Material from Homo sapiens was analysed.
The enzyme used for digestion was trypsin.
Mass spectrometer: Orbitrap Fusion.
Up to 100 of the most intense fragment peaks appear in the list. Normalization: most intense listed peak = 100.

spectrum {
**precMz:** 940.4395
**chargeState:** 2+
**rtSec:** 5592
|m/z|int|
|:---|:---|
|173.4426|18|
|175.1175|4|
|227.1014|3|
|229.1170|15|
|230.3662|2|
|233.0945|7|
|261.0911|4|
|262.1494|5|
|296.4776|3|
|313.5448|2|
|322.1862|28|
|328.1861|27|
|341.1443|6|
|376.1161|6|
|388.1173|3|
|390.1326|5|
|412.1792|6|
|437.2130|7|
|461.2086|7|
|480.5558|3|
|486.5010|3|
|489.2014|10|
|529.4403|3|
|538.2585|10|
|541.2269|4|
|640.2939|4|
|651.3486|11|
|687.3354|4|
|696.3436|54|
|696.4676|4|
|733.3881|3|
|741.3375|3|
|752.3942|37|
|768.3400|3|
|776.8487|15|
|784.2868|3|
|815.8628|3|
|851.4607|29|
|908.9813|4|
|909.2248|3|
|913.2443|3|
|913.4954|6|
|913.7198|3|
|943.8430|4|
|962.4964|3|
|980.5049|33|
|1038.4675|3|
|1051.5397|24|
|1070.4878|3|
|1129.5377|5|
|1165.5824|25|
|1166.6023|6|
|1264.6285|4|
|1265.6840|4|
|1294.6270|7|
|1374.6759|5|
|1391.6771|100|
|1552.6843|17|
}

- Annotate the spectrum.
  175.1175 (y1 +R); 322.1862 (y2 +F); 437.2130 (y3 +D); 538.2585 (y4 +T); 651.3486 (y5 +L); 752.3942 (y6 +T); 851.4607 (y7 +V); 980.5049 (y8 +E); 1051.5397 (y9 +A); 1165.5824 (y10 +N); 1294.6270 (y11 +E); 1391.6771 (y12 +P); 696.3436 (y12^2+); 1552.6843 (y13 +C[Carboxymethyl]); 776.8487 (y13^2+); 229.1170 (b2 +ID); 328.1861 (b3 +V); 489.2014 (b4 +C[Carboxymethyl]); 962.4964 (y8-H2O); 687.3354 (y12-H2O^2+); 768.3400 (y13-NH3^2+); 461.2086 (a4); 227.1014 (internal PE); 233.0945 (internal VC[Carboxymethyl]-CO); 261.0911 (internal VC[Carboxymethyl]); 341.1443 (internal PEN); 376.1161 (internal DVC[Carboxymethyl]); 388.1173 (internal C[Carboxymethyl]PE); 412.1792 (internal PENA); 541.2269 (internal PENAE); 640.2939 (internal PENAEV)

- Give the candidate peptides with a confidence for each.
  IDVC[Carboxymethyl]PENAEVTLTDFR - confident

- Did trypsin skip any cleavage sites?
  Missed cleavages: none.

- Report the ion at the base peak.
  m/z 1391.6771 = y12; the last 12 residues (PENAEVTLTDFR), charge 1+.